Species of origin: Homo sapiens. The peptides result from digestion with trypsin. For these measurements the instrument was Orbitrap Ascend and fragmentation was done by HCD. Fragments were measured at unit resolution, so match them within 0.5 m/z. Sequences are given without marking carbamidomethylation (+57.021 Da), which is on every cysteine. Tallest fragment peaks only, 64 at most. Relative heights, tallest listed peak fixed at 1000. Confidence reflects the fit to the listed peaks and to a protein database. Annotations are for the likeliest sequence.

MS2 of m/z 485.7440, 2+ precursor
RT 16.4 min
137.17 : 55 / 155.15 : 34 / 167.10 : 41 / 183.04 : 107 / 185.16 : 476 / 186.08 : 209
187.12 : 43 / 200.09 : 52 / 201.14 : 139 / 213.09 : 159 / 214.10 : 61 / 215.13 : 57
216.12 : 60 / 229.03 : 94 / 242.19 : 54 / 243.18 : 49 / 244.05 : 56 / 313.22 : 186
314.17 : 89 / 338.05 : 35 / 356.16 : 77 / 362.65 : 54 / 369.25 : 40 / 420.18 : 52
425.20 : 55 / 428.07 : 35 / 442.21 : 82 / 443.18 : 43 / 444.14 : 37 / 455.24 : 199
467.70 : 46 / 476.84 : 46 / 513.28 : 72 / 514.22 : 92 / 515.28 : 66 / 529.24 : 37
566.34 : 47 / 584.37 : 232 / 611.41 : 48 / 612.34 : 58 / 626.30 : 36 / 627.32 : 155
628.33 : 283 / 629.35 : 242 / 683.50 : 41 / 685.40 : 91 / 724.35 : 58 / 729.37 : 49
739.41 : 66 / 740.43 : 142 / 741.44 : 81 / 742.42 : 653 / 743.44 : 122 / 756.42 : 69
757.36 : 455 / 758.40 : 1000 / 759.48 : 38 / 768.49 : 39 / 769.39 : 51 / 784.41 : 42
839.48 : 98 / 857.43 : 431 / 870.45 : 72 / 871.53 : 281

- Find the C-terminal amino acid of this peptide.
  It is arginine (R).

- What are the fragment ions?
  185.16 (y1 +R(+10.01)); 242.19 (y2 +G); 356.16 (y3 +N); 455.24 (y4 +V); 584.37 (y5 +E); 685.40 (y6 +T); 742.42 (y7 +G); 857.43 (y8 +D); 229.03 (b2 +LD); 729.37 (b7); 167.10 (y1-H2O); 566.34 (y5-H2O); 724.35 (y7-H2O); 839.48 (y8-H2O); 369.25 (b4-H2O); 769.39 (b8-NH3); 201.14 (a2); 758.40 (a8); 743.44 (y7 iso1)

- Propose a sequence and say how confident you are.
  1. LDGTEVNGR(+10.01): very high